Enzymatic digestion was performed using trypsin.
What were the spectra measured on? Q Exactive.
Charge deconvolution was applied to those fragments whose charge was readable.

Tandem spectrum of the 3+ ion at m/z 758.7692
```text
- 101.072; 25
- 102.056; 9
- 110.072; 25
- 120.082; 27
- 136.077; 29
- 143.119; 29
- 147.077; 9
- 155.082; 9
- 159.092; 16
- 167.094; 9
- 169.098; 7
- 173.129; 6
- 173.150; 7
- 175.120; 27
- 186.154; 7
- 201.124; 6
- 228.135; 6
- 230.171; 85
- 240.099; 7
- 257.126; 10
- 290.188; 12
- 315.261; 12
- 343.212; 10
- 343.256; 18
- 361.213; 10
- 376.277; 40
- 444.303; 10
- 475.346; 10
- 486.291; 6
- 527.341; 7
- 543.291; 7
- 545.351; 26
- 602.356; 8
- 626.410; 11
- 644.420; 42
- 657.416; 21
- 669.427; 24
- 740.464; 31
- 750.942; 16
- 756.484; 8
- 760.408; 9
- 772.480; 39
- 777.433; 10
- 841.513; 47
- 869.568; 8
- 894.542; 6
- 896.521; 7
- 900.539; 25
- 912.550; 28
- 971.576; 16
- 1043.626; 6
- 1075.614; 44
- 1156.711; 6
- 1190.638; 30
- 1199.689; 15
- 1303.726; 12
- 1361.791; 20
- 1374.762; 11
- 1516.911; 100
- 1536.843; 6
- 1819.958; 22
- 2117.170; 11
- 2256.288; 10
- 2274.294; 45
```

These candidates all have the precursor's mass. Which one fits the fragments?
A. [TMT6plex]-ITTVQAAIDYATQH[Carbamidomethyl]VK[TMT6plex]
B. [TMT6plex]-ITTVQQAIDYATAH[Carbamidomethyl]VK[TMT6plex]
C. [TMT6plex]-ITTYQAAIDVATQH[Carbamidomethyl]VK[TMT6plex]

Answer: B
b and y ions matched: 8 for A, 18 for B and 6 for C.

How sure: very likely, 90%
Ion assignments: 376.277 = y1 +K[TMT6plex]; 475.346 = y2 +V; 669.427 = y3 +H[Carbamidomethyl]; 740.464 = y4 +A; 841.513 = y5 +T; 912.550 = y6 +A; 1075.614 = y7 +Y; 1190.638 = y8 +D; 1303.726 = y9 +I; 1374.762 = y10 +A; 343.256 = b1 +[TMT6plex]-I; 444.303 = b2 +T; 545.351 = b3 +T; 644.420 = b4 +V; 772.480 = b5 +Q; 900.539 = b6 +Q; 971.576 = b7 +A; 1199.689 = b9 +ID; 894.542 = y6-H2O; 527.341 = b3-H2O; 626.410 = b4-H2O; 315.261 = a1; 2274.294 = parent; 173.129 = internal-TV-CO; 201.124 = internal-TV; 228.135 = internal-VQ; 257.126 = internal-QQ; 101.072 = immonium Q; 110.072 = immonium H; 136.077 = immonium Y; 230.171 = cleaved tag